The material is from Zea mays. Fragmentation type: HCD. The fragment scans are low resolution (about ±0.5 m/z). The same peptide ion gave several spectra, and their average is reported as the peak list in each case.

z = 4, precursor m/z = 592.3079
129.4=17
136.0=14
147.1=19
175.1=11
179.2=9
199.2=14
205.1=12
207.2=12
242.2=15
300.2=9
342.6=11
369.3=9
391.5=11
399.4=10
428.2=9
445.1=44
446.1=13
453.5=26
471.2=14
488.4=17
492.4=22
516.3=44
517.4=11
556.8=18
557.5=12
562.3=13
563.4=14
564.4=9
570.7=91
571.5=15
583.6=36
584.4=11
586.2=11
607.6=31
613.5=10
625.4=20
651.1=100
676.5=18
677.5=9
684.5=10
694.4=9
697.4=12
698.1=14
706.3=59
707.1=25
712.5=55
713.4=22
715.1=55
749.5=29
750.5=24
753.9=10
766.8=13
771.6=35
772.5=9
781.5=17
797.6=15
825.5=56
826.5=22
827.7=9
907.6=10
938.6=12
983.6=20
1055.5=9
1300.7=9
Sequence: GSSHFPVILQSTESDRPPGQVK, 99%
PTMs: none | Intensity explained: 41% | Residues whose order the peaks leave open: G1-H4, V7-I8, T12-E13, S14-D15, P17-V21
Assignments:
147.1: y1
369.3: b4
492.4: y9^2+
516.3: b5
517.4: b5 13C
607.6: y11^2+
613.5: b6
625.4: y6
651.1: y12^2+
694.4: b7-H2O
712.5: b7 or y19^3+
715.1: y13^2+
771.6: y14^2+
781.5: y7
825.5: b8
826.5: b8 13C
938.6: b9
983.6: y9
1300.7: y12